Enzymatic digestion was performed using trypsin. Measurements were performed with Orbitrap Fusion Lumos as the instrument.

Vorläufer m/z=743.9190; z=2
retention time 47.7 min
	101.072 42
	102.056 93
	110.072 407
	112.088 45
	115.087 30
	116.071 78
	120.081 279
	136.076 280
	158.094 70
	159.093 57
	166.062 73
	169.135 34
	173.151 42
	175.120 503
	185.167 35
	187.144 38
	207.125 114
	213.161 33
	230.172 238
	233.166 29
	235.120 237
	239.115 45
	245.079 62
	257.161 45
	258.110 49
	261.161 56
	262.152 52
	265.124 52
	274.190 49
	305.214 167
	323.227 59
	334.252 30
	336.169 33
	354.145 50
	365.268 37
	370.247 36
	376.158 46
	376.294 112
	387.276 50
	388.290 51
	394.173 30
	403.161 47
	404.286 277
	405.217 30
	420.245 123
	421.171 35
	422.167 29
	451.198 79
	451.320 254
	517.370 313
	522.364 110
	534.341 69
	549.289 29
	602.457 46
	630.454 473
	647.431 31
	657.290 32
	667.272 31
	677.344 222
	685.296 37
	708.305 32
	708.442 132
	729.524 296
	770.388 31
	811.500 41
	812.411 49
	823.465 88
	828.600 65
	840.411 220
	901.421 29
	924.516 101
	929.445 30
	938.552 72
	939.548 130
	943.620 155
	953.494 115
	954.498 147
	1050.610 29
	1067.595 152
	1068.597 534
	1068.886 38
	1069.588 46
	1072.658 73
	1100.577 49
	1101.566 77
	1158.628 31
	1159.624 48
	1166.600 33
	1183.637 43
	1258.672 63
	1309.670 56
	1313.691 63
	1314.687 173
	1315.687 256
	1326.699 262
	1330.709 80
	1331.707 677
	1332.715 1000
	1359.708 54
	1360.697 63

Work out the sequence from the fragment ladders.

For precursor m/z 743.9190 and charge 2+: neutral mass 1485.823 Da.

In the y series, reading runs from the C-terminus and begins at water plus a proton (19.018):
y1 175.120: +156.102 = R
y2 274.190: +99.070 = V
y3 387.276: +113.086 = L/I
y4 534.341: +147.065 = F
y5 647.431: +113.090 = L/I
y7 938.552: +291.121 = tentatively Q + Y, order unknown
y8 1067.595: +129.043 = E
Last y ion to MH+: 419.24 = D with the terminal +304.21

b-ion series, N-terminus onward, starting at 1.007 (a proton):
b1 420.245: +419.238 = D with the terminal +304.21
b2 549.289: +129.044 = E
b3 677.344: +128.055 = Q
b4 840.411: +163.067 = Y
b5 953.494: +113.083 = L/I
b6 1100.577: +147.083 = F
Remainder from the last b ion to MH+ minus water: 368.24 = a gap that this step does not resolve

The match is [+304.2071]-DEQYLFLVR (calculated mass 1485.815 Da). Note that the steps do not separate L from I.

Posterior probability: 99%
Identified fragments: 175.120 [y1], 136.076 [immonium Y], 120.081 [immonium F], 677.344 [b3], 840.411 [b4], 305.214 [whole tag], 1067.595 [y8], 420.245 [b1], 953.494 [b5], 102.056 [immonium E], 938.552 [y7], 158.094 [y1-NH3], 534.341 [y4], 387.276 [y3], 274.190 [y2], 812.411 [a4], 1100.577 [b6], 403.161 [internal-EQY-H2O], 257.161 [y2-NH3], 112.088 [immonium R-NH3], 101.072 [immonium Q], 370.247 [y3-NH3], 421.171 [internal-EQY], 647.431 [y5], 405.217 [internal-QYL], 549.289 [b2]
Probably mixed in: [+304.2071]-VLLVVDEPHTDWAK[+304.2071] [z=3] - 451.320 [y1], 517.370 [b2], 522.364 [y2], 630.454 [b3], 708.442 [y3], 729.524 [b4], 823.465 [y4], 924.516 [y5], 943.620 [b6], 1072.658 [b7], 1158.628 [y7]